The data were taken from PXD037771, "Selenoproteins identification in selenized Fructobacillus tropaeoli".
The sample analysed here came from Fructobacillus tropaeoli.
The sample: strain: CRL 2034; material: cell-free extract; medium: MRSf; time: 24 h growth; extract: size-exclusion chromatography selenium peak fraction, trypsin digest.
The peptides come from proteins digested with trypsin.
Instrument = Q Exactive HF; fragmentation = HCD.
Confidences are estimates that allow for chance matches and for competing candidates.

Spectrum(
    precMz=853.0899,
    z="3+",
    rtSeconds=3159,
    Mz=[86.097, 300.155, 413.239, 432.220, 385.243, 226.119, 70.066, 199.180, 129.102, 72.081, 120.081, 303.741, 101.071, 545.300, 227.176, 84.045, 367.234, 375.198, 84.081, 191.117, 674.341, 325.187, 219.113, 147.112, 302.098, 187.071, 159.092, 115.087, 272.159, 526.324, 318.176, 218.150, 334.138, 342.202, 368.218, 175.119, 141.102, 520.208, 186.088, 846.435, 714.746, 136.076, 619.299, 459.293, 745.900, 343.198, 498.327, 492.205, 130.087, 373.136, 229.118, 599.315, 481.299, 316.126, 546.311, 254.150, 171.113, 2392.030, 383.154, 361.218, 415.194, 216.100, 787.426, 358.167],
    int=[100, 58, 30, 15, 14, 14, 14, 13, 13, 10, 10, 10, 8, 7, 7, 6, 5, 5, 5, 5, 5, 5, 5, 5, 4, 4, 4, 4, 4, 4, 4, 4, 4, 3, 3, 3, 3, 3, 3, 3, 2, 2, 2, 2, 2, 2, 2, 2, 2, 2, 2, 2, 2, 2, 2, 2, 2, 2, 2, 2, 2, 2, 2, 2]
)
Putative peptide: ADLIIWESGNKDDQGQIELGGGNK (strong)
PTMs: none | Formula: C109H173N31O40 | Monoisotopic mass: 2556.2456 Da | Share of listed intensity explained: 70% | Precursor neutral mass: 2556.248 Da
Labelled peaks: 84.045 (imm E-H2O); 84.081 (imm K-NH3); 86.097 (imm L/I); 101.071 (imm Q); 129.102 (y1-H2O); 130.087 (y1-NH3); 147.112 (y1); 159.092 (imm W); 171.113 (int LG); 186.088 (int QG); 187.071 (b2); 199.180 (int LI-CO); 227.176 (int LI); 229.118 (int DL); 272.159 (a3); 300.155 (b3); 316.126 (int WE); 318.176 (y3); 342.202 (int DLI); 358.167 (y4-NH3); 375.198 (y4); 385.243 (a4); 413.239 (b4); 415.194 (y5-NH3); 432.220 (y5); 498.327 (a5); 526.324 (b5); 545.300 (y6); 674.341 (y7); 787.426 (y8)
Probably co-isolated: FADGEVQINIEESVR/2 at m/z 853.42, with 175.119 (y1); 219.113 (b2); 334.138 (b3); 361.218 (y3); 619.299 (y5); 846.435 (y7)